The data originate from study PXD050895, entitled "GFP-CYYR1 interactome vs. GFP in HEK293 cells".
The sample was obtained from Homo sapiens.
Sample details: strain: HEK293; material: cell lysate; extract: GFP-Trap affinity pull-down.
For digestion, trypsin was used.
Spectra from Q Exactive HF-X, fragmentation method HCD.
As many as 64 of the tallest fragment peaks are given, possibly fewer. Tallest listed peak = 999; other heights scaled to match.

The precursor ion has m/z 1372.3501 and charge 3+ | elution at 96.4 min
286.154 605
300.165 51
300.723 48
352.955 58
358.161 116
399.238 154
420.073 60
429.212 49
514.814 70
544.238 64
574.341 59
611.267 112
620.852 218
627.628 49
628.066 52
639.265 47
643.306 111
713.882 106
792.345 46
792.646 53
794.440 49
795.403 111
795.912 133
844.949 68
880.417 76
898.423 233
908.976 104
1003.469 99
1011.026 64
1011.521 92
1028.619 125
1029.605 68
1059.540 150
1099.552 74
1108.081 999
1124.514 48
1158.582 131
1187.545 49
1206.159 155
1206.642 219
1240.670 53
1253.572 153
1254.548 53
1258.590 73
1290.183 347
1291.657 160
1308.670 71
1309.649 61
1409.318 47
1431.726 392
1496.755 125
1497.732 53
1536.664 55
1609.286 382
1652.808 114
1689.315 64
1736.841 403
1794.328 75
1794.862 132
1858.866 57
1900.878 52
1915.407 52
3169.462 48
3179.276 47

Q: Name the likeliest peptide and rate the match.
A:
1. VWLEDPASPEEPGEPAPVPPGFGAVYGEPDLVLEVSGRR: 0.99

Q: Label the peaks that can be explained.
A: y5 at 574.341, y9 at 1028.619, y9(2+) at 514.814, y11(2+) at 620.852, y13(2+) at 713.882, y14(2+) at 795.403, y15(2+) at 844.949, y17(2+) at 908.976, y19(2+) at 1011.026, y20(2+) at 1059.540, y21(2+) at 1108.081, y23(2+) at 1206.159, y25(2+) at 1290.183, y28(2+) at 1431.726, y31(2+) at 1609.286, y32(2+) at 1652.808, y34(2+) at 1736.841, b2 at 286.154, b3 at 399.238, b5 at 643.306, b8 at 898.423, b10 at 1124.514, b11 at 1253.572, b14 at 1536.664, b18 at 1900.878, y21-17(2+) at 1099.552, b8-18 at 880.417, int(LED) at 358.161, int(WLE) at 429.212, int(WLED) at 544.238, int(PASPEE) at 611.267, y19(2+) M+1 at 1011.521

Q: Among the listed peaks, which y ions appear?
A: y5, y9, y11, y13, y14, y15, y17, y19, y20, y21, y23, y25, y28, y31, y32 and y34.